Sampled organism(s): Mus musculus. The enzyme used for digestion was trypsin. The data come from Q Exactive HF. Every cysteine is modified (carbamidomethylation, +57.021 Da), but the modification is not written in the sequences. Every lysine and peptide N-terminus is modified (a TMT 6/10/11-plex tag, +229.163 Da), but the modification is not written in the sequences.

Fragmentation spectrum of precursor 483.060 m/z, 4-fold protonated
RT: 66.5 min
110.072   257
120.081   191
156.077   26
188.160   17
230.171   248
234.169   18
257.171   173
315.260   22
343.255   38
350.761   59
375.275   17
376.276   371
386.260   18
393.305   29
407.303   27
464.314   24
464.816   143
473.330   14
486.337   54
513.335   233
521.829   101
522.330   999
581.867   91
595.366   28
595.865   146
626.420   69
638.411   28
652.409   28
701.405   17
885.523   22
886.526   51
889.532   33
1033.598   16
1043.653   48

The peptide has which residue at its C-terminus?
It is lysine (K).

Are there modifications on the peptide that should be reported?
No, none.

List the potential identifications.
1. LKIDDFILHK (near certain, 99%)

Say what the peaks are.
110.072: Imm-H | 120.081: Imm-F | 230.171: intact tag | 257.171: y2++ | 315.260: a1 | 343.255: b1 | 350.761: b2++ | 376.276: y1 | 407.303: b3++ | 464.816: b4++ | 513.335: y2 | 522.330: b5++ | 595.865: b6++ | 626.420: y3 | 652.409: b7++ | 701.405: KIDD internal | 1043.653: b5

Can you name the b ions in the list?
b1, b2, b3, b4, b5, b6 and b7.

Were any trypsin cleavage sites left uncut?
The sequence shows 1: after K2.

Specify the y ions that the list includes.
y1, y2 and y3.

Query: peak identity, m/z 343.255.
You are looking at b1 at m/z 343.255, which corresponds to the first residue (L), charge 1+.